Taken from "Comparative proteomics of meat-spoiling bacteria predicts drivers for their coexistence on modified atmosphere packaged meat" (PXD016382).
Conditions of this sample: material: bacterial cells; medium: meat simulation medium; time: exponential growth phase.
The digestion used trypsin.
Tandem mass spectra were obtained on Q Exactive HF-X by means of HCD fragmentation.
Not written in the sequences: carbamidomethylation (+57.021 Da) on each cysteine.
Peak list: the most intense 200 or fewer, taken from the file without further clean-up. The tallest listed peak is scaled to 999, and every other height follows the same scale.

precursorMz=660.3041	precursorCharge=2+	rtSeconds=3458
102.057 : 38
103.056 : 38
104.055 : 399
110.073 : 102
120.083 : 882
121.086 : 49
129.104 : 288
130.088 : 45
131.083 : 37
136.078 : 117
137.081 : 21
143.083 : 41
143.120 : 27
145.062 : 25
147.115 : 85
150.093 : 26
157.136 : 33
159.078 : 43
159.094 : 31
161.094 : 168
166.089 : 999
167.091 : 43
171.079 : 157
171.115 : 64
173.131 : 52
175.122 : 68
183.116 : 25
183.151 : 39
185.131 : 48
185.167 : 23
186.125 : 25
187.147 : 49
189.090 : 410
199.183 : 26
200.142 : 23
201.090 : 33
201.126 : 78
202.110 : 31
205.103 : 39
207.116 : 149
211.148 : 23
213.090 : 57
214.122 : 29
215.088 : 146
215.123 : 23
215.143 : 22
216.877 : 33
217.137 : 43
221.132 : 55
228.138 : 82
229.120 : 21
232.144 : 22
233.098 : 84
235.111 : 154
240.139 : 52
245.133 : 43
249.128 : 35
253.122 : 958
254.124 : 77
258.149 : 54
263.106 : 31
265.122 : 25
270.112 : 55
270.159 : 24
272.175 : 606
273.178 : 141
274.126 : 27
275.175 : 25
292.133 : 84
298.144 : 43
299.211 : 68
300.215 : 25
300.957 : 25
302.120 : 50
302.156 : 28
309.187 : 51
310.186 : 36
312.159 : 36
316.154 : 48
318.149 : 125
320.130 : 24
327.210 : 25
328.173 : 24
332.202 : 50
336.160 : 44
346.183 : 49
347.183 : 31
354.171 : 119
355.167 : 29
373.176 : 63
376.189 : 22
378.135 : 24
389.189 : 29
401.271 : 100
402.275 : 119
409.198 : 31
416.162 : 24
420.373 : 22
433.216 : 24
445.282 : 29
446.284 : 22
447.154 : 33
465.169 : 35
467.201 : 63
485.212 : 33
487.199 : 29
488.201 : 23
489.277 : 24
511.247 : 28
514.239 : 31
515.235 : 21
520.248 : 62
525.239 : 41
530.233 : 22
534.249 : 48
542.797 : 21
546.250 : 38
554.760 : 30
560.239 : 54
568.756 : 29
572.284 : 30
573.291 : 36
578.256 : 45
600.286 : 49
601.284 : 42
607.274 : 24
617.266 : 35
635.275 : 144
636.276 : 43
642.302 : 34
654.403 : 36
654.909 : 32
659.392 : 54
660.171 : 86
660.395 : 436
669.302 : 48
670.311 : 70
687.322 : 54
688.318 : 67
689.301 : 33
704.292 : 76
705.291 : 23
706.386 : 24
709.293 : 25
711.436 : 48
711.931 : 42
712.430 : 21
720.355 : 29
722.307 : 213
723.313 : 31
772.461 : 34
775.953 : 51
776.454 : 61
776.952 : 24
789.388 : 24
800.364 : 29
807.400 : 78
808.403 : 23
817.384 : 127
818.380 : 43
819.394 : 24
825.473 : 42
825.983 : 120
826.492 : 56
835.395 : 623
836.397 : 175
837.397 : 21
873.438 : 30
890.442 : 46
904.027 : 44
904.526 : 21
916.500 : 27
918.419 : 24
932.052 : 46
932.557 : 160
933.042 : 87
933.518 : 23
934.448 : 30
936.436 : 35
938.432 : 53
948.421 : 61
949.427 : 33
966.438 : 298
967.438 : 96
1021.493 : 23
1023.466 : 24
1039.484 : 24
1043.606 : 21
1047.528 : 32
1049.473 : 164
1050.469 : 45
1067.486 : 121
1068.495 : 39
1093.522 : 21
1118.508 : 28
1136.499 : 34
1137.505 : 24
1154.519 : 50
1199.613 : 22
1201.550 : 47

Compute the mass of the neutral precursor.
The m/z less the proton mass (1.00728), all multiplied by 2, is 1318.594 Da.

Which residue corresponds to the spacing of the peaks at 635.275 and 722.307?
The gap amounts to 87.032; the matching residue is serine (S) at residue mass 87.032.

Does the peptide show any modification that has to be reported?
Nope.

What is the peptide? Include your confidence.
KEDFDSLMTSF
P(correct): 0.99
Next best: none

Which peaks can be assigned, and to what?
102.057,Imm-E
104.055,Imm-M
120.083,Imm-F
121.086,Imm-F 13C
161.094,TS-CO internal
166.089,y(1)
167.091,y(1) 13C
171.079,TS-H2O internal
173.131,SL-CO internal
183.116,SL-H2O internal
189.090,TS internal
201.126,SL internal
205.103,MT-CO internal
215.088,MT-H2O internal
233.098,MT internal
235.111,y(2)-H2O
240.139,b(2)-H2O
245.133,LM internal
253.122,y(2)
254.124,y(2) 13C
258.149,b(2)
263.106,DF internal
298.144,DSL-H2O internal
302.120,MTS-H2O internal
316.154,DSL internal
320.130,MTS internal
328.173,LMT-H2O internal
336.160,y(3)-H2O
346.183,LMT internal
354.171,y(3)
355.167,b(3)-H2O
373.176,b(3)
378.135,DFD internal
409.198,b(7)-H2O++
433.216,SLMT internal
465.169,DFDS internal
467.201,y(4)-H2O
485.212,y(4)
520.248,b(4)
525.239,b(9)-H2O++
534.249,b(9)++
568.756,b(10)-H2O++
617.266,b(5)-H2O
635.275,b(5)
636.276,b(5) 13C
704.292,b(6)-H2O
705.291,b(6)-H2O 13C
722.307,b(6)
723.313,b(6) 13C
800.364,y(7)
807.400,a(7)
808.403,a(7) 13C
817.384,b(7)-H2O
818.380,b(7)-H2O 13C
835.395,b(7)
836.397,b(7) 13C
837.397,b(7) 13C2
948.421,b(8)-H2O
949.427,b(8)-H2O 13C
966.438,b(8)
967.438,b(8) 13C
1039.484,a(9)
1049.473,b(9)-H2O
1050.469,b(9)-H2O 13C
1067.486,b(9)
1068.495,b(9) 13C
1136.499,b(10)-H2O
1137.505,b(10)-H2O 13C
1154.519,b(10)

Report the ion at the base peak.
The annotation at m/z 166.089 is y(1), which stands for the last residue (F), charge 1+.

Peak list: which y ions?
y1, y2, y3, y4 and y7.